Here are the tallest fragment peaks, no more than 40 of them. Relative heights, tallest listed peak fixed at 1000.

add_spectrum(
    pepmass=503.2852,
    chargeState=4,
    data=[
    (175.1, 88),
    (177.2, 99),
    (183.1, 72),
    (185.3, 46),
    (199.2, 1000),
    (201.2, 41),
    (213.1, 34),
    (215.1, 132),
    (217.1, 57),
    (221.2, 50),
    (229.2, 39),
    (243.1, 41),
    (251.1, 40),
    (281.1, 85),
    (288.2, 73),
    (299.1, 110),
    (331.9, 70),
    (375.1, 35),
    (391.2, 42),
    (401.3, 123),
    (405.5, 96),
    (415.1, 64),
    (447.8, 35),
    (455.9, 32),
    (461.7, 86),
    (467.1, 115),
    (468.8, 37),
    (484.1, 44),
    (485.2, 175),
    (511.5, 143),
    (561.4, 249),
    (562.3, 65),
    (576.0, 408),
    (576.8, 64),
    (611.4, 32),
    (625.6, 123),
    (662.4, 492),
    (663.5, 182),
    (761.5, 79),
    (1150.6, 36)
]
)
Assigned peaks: y1 +R = 175.1, y2 +L = 288.2, y3 +L = 401.3, y3(2+) = 201.2, y4 +C[Carbamidomethyl] = 561.4, y4(2+) = 281.1, y5 +T = 662.4, y5(2+) = 331.9, y6 +V = 761.5, b7(2+) = 405.5, b8(2+) +I = 461.7, b9(2+) +V = 511.5, b10 +E = 1150.6, b10(2+) = 576.0, b11(2+) +V = 625.6, a2 = 217.1, y4 iso1 = 562.3, y5 iso1 = 663.5
Plausible peptides: {"FPKLHDAIVEVVTC[Carbamidomethyl]LLR": "99%"}
Elemental formula: C92H152N24O24S
Error: -0.7 ppm
Explained intensity: 52%
Protein match: Dynamin-1-like protein (DNM1L, O00429)
Residues: 457-473
Protein's organism: Homo sapiens
Order taken from the database: F1-A7

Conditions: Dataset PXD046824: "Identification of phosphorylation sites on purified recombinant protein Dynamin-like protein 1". The material is from Homo sapiens. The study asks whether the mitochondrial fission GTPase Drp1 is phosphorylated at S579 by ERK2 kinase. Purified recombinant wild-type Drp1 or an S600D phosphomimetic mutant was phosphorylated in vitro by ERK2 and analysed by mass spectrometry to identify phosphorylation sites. Sample details: material: purified recombinant Drp1 protein; extract: in-gel trypsin digest. Acquisition instrument: Orbitrap Fusion. Fragments were measured at unit resolution, so match them within 0.5 m/z.